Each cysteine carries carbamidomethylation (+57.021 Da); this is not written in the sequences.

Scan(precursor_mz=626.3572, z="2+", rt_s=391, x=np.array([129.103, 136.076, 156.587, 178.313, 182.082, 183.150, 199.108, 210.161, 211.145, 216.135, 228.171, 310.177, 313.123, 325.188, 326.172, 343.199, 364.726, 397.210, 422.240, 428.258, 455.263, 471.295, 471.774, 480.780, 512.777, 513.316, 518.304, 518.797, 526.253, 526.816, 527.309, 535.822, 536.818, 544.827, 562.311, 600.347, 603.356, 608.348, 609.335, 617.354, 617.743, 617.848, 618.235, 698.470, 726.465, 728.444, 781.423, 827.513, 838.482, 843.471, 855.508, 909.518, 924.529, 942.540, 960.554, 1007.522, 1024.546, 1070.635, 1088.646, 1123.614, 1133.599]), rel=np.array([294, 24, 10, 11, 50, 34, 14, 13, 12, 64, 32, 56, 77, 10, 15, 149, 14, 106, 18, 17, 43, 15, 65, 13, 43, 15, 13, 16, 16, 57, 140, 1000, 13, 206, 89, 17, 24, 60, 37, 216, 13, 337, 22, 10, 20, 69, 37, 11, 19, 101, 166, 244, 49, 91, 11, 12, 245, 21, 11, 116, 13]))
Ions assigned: 182.082 y1 +Y; 310.177 y2 +K; 397.210 y3 +S; 526.253 y4 +E; 781.423 y6 +RV; 909.518 y7 +K; 455.263 y7++; 1024.546 y8 +D; 512.777 y8++; 1123.614 y9 +V; 562.311 y9++; 228.171 b2 +KV; 343.199 b3 +D; 471.295 b4 +K; 726.465 b6 +RV; 855.508 b7 +E; 428.258 b7++; 942.540 b8 +S; 471.774 b8++; 1070.635 b9 +K; 535.822 b9++; 1007.522 y8-NH3; 210.161 b2-H2O; 211.145 b2-NH3; 325.188 b3-H2O; 326.172 b3-NH3; 838.482 b7-NH3; 924.529 b8-H2O; 526.816 b9-H2O++; 527.309 b9-NH3++; 698.470 a6; 827.513 a7; 617.354 prec-H2O++; 617.848 prec-NH3++; 216.135 int SK; 513.316 int KRVE; 136.076 imm. Y
Candidate peptides:
#1 KVDKRVESKY (prob. 0.99)
Formula: C55H94N16O17
Theoretical neutral mass: 1250.6983 Da
Error: +1.2 ppm
Intensity explained: 77%
Measured neutral mass: 1250.700 Da
Cleavage: one end was not made by the enzyme
Order not fixed by the main ion series: R5-V6

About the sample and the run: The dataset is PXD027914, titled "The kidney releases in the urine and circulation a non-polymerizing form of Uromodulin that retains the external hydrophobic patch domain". The sample was obtained from Homo sapiens. Sample conditions: method: Orbitrap Fusion Lumos, chymotrypsin digest, EThcD. The digest was prepared with chymotrypsin. Ions fragmented via HCD.